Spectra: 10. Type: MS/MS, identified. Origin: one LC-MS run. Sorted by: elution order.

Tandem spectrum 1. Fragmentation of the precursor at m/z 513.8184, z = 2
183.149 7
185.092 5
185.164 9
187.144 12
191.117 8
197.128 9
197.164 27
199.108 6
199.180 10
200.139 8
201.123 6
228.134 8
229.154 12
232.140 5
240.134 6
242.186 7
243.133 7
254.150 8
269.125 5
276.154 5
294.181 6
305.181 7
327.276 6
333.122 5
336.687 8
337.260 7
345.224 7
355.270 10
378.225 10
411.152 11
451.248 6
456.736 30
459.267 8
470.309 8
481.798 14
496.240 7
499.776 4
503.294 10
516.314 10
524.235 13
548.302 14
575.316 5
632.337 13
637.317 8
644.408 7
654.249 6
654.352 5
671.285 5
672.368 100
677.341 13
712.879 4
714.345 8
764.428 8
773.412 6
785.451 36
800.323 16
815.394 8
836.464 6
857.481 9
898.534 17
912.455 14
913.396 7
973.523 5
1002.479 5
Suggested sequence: KIIPTELGR
Conf.: almost certain
Modifications: none
Elemental formula: C46H83N13O13
Intensity explained: 31%
Bonds covered: 6 of 8
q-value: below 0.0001
Species: Chlorobaculum tepidum
Labelled peaks: 232.140 = y2 | 242.186 = b2 | 327.276 = a3 | 336.687 = y6 2+ | 337.260 = b3-H2O | 345.224 = y3 | 355.270 = b3 | 575.316 = y5 | 654.352 = y6-H2O | 672.368 = y6 | 785.451 = y7 | 898.534 = y8

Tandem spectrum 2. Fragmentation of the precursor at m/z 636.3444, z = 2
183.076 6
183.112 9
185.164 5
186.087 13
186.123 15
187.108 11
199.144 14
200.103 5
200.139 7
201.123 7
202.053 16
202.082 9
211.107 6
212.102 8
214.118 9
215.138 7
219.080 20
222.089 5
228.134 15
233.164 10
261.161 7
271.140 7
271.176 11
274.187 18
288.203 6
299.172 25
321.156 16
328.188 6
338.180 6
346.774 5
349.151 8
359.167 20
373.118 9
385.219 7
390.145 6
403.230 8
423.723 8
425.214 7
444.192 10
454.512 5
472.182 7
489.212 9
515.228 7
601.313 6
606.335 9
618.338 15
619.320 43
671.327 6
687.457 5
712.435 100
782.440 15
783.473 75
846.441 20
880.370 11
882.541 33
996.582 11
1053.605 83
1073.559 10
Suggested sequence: AM(ox)GNVAPLVEVR
Conf.: almost certain
Modifications: oxidation on M2
Elemental formula: C54H94N16O17S
Intensity explained: 51%
Bonds covered: 7 of 11
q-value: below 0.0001
Species: Chlorobaculum tepidum
Labelled peaks: 186.123 = NV-CO internal | 212.102 = b3-CH4SO | 214.118 = NV internal | 219.080 = b2 | 271.140 = GNV internal | 274.187 = y2 | 328.188 = VEV internal | 373.118 = b4-NH3 | 385.219 = y3-H2O | 390.145 = b4 | 403.230 = y3 | 425.214 = b5-CH4SO | 472.182 = b5-NH3 | 489.212 = b5 | 712.435 = y6 | 783.473 = y7 | 882.541 = y8 | 996.582 = y9 | 1053.605 = y10

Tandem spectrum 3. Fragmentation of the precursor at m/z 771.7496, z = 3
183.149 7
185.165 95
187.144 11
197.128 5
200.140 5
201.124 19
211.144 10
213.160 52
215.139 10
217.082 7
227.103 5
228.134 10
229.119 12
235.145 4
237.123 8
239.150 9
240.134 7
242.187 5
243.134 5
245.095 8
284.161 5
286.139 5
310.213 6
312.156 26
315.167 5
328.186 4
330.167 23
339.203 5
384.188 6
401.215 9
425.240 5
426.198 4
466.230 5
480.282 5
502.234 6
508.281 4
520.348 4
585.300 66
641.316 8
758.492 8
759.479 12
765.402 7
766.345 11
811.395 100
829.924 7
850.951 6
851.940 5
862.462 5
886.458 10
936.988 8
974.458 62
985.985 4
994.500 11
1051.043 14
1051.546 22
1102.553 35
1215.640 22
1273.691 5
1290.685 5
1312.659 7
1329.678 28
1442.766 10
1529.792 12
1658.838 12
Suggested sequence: IVLDTLESLNLKYPEPSPER
Conf.: almost certain
Modifications: none
Elemental formula: C104H169N25O34
Intensity explained: 81%
Bonds covered: 14 of 19
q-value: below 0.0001
Species: Chlorobaculum tepidum
Labelled peaks: 185.165 = a2 | 187.144 = TL-CO internal | 197.128 = TL-H2O internal | 200.140 = LN-CO internal | 201.124 = SL internal | 213.160 = b2 | 215.139 = TL internal | 217.082 = DT internal | 227.103 = PE internal | 228.134 = LN internal | 229.119 = LD internal | 242.187 = LK internal | 243.134 = LE internal | 312.156 = LDT-H2O internal | 315.167 = SLN internal | 328.186 = VLD internal | 330.167 = LDT internal | 384.188 = y3-NH3 | 401.215 = y3 | 585.300 = y5 | 765.402 = y13 2+ | 811.395 = y7 | 829.924 = y14 2+ | 886.458 = y15 2+ | 936.988 = y16 2+ | 974.458 = y8 | 985.985 = y17-NH3 2+ | 994.500 = y17 2+ | 1051.043 = y18 2+ | 1051.546 = y18 2+ iso1 | 1102.553 = y9 | 1215.640 = y10 | 1312.659 = y11-NH3 | 1329.678 = y11 | 1442.766 = y12 | 1529.792 = y13 | 1658.838 = y14

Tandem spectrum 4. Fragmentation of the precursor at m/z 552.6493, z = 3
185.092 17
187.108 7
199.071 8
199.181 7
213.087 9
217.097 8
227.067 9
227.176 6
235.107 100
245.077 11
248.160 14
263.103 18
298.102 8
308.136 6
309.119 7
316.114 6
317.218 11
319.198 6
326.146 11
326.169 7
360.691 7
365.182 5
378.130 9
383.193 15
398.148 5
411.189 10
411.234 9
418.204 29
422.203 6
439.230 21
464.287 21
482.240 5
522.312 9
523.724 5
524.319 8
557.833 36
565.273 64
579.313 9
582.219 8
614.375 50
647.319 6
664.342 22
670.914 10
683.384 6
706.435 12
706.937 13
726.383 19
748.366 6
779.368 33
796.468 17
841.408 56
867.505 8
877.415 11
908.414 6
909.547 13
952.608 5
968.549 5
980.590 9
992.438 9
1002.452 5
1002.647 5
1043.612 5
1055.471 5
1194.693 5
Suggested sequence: EDAILAAVRDGIIATK
Conf.: highly likely
Modifications: none
Elemental formula: C72H126N20O24
Intensity explained: 22%
Bonds covered: 7 of 15
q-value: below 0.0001
Species: Chlorobaculum tepidum
Labelled peaks: 227.067 = b2-H2O | 245.077 = b2 | 248.160 = y2 | 298.102 = b3-H2O | 316.114 = b3 | 319.198 = y3 | 411.189 = b4-H2O | 522.312 = y10 2+ | 557.833 = y11 2+ | 614.375 = y12 2+ | 670.914 = y13 2+ | 706.435 = y14 2+ | 706.937 = y14 2+ iso1 | 1043.612 = y10
Likely also present: DPLKM(ox)FEDVFNER (3+), giving 213.087 = b2 | 326.169 = b3 | 418.204 = y3 | 565.273 = y4 | 664.342 = y5 | 748.366 = b6 | 779.368 = y6 | 877.415 = b7 | 908.414 = y7 | 992.438 = b8 | 1055.471 = y8

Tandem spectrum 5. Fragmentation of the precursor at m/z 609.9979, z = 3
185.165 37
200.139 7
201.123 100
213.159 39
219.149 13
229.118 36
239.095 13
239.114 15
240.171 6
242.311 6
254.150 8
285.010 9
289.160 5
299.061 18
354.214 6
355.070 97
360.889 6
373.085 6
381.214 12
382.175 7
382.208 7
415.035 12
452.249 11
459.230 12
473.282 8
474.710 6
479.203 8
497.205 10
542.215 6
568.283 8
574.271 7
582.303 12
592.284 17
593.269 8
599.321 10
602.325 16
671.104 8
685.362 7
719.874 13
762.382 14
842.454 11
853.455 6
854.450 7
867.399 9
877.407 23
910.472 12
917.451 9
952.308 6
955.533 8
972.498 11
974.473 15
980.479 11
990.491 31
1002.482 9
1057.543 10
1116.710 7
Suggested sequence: VLIPGVGAFGPAM(ox)EALNR
Conf.: highly likely
Modifications: oxidation on M13
Elemental formula: C82H134N22O23S
Intensity explained: 21%
Bonds covered: 6 of 17
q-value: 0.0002
Species: Chlorobaculum tepidum
Labelled peaks: 185.165 = a2 | 213.159 = b2 | 289.160 = y2 | 459.230 = y8 2+ | 473.282 = y4 | 602.325 = y5 | 685.362 = y6-CH4SO | 853.455 = y8-CH4SO | 910.472 = y9-CH4SO | 917.451 = y8 | 974.473 = y9 | 1057.543 = y10-CH4SO
Likely also present: DILDYFAYAK (2+), giving 229.118 = b2 | 381.214 = y3 | 452.249 = y4 | 599.321 = y5 | 762.382 = y6 | 877.407 = y7 | 990.491 = y8

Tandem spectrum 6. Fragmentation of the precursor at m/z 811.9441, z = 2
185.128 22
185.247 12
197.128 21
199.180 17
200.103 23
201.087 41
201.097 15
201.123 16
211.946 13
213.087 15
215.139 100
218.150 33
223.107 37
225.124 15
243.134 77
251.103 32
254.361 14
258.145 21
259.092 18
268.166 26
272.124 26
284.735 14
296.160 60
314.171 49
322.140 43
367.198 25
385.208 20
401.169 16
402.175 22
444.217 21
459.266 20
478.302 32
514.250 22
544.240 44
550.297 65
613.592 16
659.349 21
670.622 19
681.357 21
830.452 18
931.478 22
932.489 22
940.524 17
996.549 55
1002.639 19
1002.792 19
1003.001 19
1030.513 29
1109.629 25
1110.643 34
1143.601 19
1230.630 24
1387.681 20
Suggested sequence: ELAAEIGFSQVFLAK
Conf.: almost certain
Modifications: none
Elemental formula: C76H119N17O22
Intensity explained: 38%
Bonds covered: 7 of 14
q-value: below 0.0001
Species: Chlorobaculum tepidum
Labelled peaks: 201.123 = y2-NH3 | 215.139 = a2 | 218.150 = y2 | 225.124 = b2-H2O | 243.134 = b2 | 272.124 = AAE internal | 296.160 = b3-H2O | 314.171 = b3 | 367.198 = b4-H2O | 385.208 = b4 | 478.302 = y4 | 514.250 = b5 | 996.549 = y9 | 1109.629 = y10

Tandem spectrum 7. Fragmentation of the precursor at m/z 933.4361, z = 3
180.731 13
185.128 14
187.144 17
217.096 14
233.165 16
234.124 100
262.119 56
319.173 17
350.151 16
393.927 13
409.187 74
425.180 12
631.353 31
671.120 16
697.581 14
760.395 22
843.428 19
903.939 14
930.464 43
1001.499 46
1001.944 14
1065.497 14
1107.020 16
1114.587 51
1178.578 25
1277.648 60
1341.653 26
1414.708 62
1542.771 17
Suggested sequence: NFFLAGDYTYQHYLASM(ox)EGAALSGR
Conf.: highly likely
Modifications: oxidation on M17
Elemental formula: C126H180N32O39S
Intensity explained: 79%
Bonds covered: 8 of 24
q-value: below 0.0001
Species: Chlorobaculum tepidum
Labelled peaks: 185.128 = LA internal | 234.124 = a2 | 262.119 = b2 | 319.173 = y3 | 409.187 = b3 | 631.353 = y7 | 760.395 = y8 | 843.428 = y9-CH4SO | 930.464 = y10-CH4SO | 1001.499 = y11-CH4SO | 1065.497 = y11 | 1114.587 = y12-CH4SO | 1178.578 = y12 | 1277.648 = y13-CH4SO | 1341.653 = y13 | 1414.708 = y14-CH4SO | 1542.771 = y15-CH4SO

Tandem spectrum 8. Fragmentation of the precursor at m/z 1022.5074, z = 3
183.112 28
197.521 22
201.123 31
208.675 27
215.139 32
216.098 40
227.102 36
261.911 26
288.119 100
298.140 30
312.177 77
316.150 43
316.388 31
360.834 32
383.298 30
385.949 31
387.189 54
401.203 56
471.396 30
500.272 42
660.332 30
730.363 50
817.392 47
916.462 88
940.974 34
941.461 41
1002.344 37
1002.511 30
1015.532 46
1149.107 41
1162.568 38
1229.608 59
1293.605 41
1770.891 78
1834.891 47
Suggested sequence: VTDALITNFQQPETTLMM(ox)VVSAFAEHR
Conf.: highly likely
Modifications: oxidation on M18
Elemental formula: C134H213N35O43S2
Intensity explained: 71%
Bonds covered: 12 of 26
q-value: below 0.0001
Species: Chlorobaculum tepidum
Labelled peaks: 183.112 = b2-H2O | 201.123 = b2 | 215.139 = IT internal | 216.098 = TN internal | 227.102 = PE internal | 288.119 = TDA internal | 298.140 = b3-H2O | 312.177 = y2 | 316.150 = b3 | 387.189 = b4 | 401.203 = TDAL internal | 500.272 = b5 | 730.363 = y6 | 817.392 = y7 | 916.462 = y8 | 1015.532 = y9 | 1162.568 = y10 | 1229.608 = y11-CH4SO | 1293.605 = y11 | 1770.891 = y16-CH4SO | 1834.891 = y16

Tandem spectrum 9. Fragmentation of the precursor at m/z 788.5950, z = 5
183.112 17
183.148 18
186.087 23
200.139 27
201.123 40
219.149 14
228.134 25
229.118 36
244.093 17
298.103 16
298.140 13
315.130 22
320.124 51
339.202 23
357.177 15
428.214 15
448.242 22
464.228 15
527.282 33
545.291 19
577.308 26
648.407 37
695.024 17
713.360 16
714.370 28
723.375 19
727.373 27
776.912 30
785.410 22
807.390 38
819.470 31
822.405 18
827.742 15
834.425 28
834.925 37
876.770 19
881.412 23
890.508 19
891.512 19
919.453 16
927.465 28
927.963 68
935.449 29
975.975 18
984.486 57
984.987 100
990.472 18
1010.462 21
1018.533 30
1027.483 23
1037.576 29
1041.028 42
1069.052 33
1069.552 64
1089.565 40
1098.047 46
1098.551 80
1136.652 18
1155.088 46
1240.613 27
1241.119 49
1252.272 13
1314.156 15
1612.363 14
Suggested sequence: VAENLWGQEVSVFGDLNLNWDVVREHFAHLMASR
Conf.: almost certain
Modifications: none
Elemental formula: C177H264N50O51S
Intensity explained: 48%
Bonds covered: 16 of 33
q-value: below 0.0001
Species: Chlorobaculum tepidum
Labelled peaks: 315.130 = AEN internal | 320.124 = FGD internal | 357.177 = ENL internal | 428.214 = AENL internal | 464.228 = y4 | 527.282 = b5 | 577.308 = y5 | 713.360 = b6 | 714.370 = y6 | 727.373 = y12 2+ | 776.912 = y13 2+ | 785.410 = y7 | 834.425 = y14 2+ | 834.925 = y14 2+ iso1 | 881.412 = b8-NH3 | 927.465 = y15 2+ | 975.975 = y16-NH3 2+ | 984.486 = y16 2+ | 984.987 = y16 2+ iso1 | 1010.462 = b9-NH3 | 1027.483 = b9 | 1041.028 = y17 2+ | 1098.047 = y18 2+ | 1098.551 = y18 2+ iso1 | 1240.613 = y21 2+ | 1241.119 = y21 2+ iso1 | 1314.156 = y22 2+

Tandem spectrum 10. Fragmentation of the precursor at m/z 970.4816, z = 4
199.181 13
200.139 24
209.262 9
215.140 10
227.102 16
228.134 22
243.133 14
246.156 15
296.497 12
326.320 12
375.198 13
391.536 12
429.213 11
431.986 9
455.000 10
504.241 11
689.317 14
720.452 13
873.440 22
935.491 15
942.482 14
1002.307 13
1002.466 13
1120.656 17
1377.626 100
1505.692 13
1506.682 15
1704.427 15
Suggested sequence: NITNVSEIAQELEIILTAEEYQPEYDQQLEEAR
Conf.: highly likely
Modifications: none
Elemental formula: C168H264N42O63
Intensity explained: 61%
Bonds covered: 8 of 32
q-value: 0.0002
Species: Chlorobaculum tepidum
Labelled peaks: 200.139 = a2 | 215.140 = IT internal | 227.102 = PE internal | 228.134 = b2 | 243.133 = EI internal | 246.156 = y2 | 375.198 = y3 | 504.241 = y4 | 689.317 = y11 2+ | 873.440 = y7 | 942.482 = b9 | 1377.626 = y11 | 1505.692 = y12

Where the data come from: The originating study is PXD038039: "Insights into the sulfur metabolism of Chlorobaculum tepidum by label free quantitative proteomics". The sample comes from Chlorobaculum tepidum TLS. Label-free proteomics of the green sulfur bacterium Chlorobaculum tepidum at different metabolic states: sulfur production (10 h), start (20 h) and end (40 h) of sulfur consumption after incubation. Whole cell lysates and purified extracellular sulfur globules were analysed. Experimental condition: material: whole cell lysate; time: 40 hours post incubation. Proteins were proteolysed with trypsin. Which fragmentation method? HCD.